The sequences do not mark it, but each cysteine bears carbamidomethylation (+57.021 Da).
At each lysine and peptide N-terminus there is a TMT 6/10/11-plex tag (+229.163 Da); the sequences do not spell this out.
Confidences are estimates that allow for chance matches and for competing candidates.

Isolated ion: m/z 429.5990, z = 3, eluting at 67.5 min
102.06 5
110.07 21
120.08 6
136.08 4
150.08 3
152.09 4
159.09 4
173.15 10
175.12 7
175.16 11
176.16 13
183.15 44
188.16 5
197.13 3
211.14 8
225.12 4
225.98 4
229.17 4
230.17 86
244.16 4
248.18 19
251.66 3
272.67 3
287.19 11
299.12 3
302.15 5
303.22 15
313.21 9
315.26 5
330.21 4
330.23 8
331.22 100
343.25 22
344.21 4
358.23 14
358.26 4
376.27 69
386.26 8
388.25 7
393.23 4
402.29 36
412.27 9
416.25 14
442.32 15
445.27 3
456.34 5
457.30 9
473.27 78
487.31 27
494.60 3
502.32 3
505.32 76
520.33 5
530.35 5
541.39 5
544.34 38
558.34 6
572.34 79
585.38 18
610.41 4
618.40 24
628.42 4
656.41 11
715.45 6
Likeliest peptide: WGVPIEK
Posterior probability: 98%
Mods: only the fixed ones | Chemical formula: C56[13C]8H101N11[15N]2O14 | Share of listed intensity explained: 56% | Measured neutral mass: 1285.775 Da | Order not fixed by the main ion series: none
Assignments:
102.06 → immonium E
159.09 → immonium W
183.15 → internal PI-CO
197.13 → internal VP
211.14 → internal PI
230.17 → whole tag
244.16 → y(2)-H2O 2+
358.23 → y(4) 2+
358.26 → y(1)-H2O
376.27 → y(1)
388.25 → a(1)
416.25 → b(1)
445.27 → a(2)
473.27 → b(2)
487.31 → y(2)-H2O
505.32 → y(2)
544.34 → a(3)
572.34 → b(3)
618.40 → y(3)
715.45 → y(4)

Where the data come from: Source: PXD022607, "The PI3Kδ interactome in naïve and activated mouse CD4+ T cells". The sample was sourced from Mus musculus. Recorded for this sample: material: CD4+ T cell blasts; extract: streptavidin affinity purification; mixed: p110δ-AviTag vs control pull-down, unstimulated vs TCR-stimulated. The protease used was trypsin. Fragmentation by HCD; spectra measured on Q Exactive Plus.